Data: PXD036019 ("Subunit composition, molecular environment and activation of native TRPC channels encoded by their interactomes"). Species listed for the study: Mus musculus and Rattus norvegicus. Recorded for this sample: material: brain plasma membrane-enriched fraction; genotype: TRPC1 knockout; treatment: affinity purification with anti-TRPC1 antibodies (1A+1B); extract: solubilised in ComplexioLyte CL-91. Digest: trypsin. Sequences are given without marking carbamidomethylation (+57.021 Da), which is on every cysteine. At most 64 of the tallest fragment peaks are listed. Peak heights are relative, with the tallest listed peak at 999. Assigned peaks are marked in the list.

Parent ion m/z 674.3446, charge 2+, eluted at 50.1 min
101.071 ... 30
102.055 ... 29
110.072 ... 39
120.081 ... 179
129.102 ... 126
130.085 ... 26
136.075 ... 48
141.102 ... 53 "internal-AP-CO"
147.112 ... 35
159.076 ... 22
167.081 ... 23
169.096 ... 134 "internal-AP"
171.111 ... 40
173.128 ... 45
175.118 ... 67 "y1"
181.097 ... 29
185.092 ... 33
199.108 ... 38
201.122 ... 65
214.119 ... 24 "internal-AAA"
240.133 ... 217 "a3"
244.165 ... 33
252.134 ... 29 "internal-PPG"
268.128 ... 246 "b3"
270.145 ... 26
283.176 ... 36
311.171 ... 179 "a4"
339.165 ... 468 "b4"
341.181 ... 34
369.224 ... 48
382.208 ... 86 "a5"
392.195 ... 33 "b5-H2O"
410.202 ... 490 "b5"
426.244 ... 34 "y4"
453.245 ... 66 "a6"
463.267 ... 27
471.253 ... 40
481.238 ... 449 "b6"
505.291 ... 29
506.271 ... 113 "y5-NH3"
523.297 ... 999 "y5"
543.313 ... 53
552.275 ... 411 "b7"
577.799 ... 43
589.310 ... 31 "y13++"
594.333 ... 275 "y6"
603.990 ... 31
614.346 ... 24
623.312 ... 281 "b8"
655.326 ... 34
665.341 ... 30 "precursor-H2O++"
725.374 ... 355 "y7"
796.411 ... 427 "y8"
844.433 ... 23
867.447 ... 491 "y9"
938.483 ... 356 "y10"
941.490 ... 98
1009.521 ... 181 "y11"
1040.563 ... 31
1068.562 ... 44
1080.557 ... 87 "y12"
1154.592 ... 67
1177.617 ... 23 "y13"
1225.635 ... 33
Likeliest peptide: (fo)-AAPAAAAAMAPPGPR [90%]
Calculated mass: 1346.6765 Da
Error: -1.4 ppm
Share of listed intensity explained: 81%
Bonds covered: 11 of 14
Species: Mus musculus
Measured neutral mass: 1346.675 Da
Residues whose order the peaks leave open: A1-A2, P12-P14